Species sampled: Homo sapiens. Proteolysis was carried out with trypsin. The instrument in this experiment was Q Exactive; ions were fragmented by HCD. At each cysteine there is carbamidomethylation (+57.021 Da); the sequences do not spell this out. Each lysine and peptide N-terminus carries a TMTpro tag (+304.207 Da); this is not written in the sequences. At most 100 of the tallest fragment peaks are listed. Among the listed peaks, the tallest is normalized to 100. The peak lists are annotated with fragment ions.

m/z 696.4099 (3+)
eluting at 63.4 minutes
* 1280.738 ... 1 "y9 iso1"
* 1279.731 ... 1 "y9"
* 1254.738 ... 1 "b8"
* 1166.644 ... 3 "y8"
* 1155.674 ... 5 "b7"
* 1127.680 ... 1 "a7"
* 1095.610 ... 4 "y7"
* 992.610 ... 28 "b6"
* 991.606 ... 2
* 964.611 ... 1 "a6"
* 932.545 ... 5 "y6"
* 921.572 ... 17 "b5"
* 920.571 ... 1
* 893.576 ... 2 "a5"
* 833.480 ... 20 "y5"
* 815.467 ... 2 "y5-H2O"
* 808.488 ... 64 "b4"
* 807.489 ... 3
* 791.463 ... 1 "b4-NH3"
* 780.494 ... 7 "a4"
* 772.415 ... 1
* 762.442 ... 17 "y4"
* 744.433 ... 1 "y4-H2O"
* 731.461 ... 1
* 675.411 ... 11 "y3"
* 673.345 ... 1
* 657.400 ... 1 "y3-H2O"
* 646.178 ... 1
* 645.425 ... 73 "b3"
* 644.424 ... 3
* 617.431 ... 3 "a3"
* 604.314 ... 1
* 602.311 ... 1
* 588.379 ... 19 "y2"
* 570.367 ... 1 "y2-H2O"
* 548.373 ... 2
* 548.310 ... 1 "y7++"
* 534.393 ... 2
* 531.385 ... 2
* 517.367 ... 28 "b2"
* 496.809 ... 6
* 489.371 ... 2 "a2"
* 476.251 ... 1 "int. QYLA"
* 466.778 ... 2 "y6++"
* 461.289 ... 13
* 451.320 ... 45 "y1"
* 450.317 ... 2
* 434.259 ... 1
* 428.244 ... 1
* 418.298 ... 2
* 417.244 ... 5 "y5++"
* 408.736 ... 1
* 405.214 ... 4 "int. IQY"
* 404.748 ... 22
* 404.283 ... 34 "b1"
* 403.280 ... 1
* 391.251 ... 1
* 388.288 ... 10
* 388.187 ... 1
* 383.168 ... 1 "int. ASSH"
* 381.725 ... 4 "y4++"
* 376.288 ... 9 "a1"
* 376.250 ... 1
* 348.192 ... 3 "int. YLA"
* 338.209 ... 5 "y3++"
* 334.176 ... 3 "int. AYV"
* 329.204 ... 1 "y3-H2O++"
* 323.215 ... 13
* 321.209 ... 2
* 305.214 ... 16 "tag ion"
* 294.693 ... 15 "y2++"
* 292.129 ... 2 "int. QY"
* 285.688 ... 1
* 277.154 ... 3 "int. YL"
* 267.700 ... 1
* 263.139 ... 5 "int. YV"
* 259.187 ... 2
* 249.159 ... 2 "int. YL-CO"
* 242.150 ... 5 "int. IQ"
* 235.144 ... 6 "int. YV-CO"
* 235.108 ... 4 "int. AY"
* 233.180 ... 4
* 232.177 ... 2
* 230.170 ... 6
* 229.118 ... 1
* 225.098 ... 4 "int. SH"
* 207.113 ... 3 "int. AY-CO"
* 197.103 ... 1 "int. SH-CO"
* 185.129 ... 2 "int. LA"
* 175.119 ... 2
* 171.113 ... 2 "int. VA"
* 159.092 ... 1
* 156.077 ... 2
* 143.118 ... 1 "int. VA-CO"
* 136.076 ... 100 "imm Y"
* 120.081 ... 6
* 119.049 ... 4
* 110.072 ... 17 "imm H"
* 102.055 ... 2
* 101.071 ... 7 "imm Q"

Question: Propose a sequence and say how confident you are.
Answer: VIQYLAYVASSHK, 99%

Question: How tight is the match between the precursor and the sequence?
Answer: Referenced to the computed m/z of 696.4097, the error is +0.3 ppm.

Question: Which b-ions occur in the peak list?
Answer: b1, b2, b3, b4, b5, b6, b7 and b8.

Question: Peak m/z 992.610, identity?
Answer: The ion observed at m/z 992.610 is b6. It represents the first 6 residues (VIQYLA), charge 1+.

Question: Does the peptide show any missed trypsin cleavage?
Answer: No missed cleavages.